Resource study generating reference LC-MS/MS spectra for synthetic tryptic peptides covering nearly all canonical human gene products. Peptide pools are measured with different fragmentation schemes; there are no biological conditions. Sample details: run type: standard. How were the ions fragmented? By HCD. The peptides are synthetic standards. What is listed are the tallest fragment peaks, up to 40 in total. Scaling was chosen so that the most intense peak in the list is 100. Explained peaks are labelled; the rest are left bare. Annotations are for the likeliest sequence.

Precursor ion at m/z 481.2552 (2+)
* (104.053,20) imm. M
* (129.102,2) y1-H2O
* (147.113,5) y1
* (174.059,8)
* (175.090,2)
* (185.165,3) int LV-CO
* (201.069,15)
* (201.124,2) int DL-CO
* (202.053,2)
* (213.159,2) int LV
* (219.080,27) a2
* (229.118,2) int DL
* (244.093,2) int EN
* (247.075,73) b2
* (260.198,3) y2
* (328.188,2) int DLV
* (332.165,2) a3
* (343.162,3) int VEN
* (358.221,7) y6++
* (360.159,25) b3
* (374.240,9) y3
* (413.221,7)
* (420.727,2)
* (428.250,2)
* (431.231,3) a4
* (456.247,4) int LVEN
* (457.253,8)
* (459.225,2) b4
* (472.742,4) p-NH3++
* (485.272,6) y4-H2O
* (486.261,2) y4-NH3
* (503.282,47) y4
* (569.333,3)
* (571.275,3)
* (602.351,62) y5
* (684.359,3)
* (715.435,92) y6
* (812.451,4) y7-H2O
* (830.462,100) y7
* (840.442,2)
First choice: MDLVENIK
Conf.: 99%
Modifications: none | Error: +0.9 ppm | Explained intensity: 90% | Observed mass: 960.496 Da